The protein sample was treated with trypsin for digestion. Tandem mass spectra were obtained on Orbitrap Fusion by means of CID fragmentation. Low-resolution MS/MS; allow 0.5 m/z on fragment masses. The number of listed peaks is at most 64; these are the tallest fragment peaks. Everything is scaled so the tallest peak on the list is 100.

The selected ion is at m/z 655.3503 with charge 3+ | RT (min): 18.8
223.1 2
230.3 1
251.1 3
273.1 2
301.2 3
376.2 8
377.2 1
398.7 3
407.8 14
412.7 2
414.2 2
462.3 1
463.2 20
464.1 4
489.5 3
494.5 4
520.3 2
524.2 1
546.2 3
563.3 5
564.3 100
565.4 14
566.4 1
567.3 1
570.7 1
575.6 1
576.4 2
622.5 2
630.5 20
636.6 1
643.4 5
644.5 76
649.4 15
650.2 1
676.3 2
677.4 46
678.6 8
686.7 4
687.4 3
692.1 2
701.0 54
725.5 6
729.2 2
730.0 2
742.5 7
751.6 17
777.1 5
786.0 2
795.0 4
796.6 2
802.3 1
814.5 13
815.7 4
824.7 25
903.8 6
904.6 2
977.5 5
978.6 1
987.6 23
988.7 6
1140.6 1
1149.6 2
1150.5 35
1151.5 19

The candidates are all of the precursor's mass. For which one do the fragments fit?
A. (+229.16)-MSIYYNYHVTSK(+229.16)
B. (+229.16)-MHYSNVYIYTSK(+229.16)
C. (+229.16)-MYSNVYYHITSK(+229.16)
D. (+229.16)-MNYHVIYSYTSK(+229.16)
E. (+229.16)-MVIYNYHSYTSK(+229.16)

(C)
Ion matches (b and y): 7 for A, 7 for B, 20 for C, 16 for D and 11 for E.

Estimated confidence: 0.99
What each peak is: y1 (376.2); y2 (463.2); y3 (564.3); y4 (677.4); y5 (814.5); y5 2+ (407.8); y6 (977.5); y6 2+ (489.5); y7 (1140.6); b4 (725.5); b6 (987.6); b6 2+ (494.5); b7 (1150.5); b8 2+ (644.5); b9 2+ (701.0); b10 2+ (751.6); b11 2+ (795.0); b10-H2O 2+ (742.5); precursor-H2O 3+ (649.4); y1 iso1 (377.2); y2 iso1 (464.1); y3 iso1 (565.4); y4 iso1 (678.6); y5 iso1 (815.7); y6 iso1 (978.6); b6 iso1 (988.7); b7 iso1 (1151.5)